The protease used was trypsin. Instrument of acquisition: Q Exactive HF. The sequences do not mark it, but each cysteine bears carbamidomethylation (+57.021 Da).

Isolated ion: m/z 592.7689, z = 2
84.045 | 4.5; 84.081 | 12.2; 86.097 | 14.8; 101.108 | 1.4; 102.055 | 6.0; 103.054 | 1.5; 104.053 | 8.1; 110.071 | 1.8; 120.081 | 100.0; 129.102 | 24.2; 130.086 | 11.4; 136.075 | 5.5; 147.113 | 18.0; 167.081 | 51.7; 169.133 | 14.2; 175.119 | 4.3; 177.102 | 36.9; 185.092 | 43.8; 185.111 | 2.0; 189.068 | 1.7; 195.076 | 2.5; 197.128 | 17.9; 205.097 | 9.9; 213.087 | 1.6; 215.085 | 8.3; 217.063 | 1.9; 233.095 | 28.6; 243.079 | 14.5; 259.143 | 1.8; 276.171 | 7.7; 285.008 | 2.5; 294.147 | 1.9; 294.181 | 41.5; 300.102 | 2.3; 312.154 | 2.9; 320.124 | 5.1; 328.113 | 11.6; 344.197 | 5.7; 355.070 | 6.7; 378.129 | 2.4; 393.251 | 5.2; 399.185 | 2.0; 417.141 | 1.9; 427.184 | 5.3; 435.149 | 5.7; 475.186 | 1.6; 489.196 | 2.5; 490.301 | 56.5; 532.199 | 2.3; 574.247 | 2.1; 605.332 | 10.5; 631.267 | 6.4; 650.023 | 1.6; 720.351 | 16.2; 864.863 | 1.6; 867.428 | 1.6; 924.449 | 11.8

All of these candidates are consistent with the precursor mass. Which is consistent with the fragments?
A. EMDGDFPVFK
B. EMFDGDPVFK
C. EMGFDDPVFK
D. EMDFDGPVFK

C fits best.

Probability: 0.99
Labelled peaks: 84.05: imm(E-H2O), 84.08: imm(K-NH3), 101.11: imm(K), 102.06: a1, 104.05: imm(M), 120.08: imm(F), 129.10: y1-H2O, 130.09: y1-NH3, 147.11: y1, 169.13: internal PV-CO, 177.10: internal GF-CO, 185.09: internal DP-CO, 189.07: internal MG, 197.13: internal PV, 205.10: internal GF, 213.09: internal DP, 233.10: a2, 243.08: b2-H2O, 276.17: y2-H2O, 294.18: y2, 300.10: b3-H2O, 312.15: internal DPV, 320.12: internal GFD, 328.11: internal DDP, 344.20: internal PVF, 378.13: internal FDD, 393.25: y3, 427.18: internal DDPV, 435.15: internal GFDD, 475.19: internal FDDP, 490.30: y4, 605.33: y5, 720.35: y6, 867.43: y7, 924.45: y8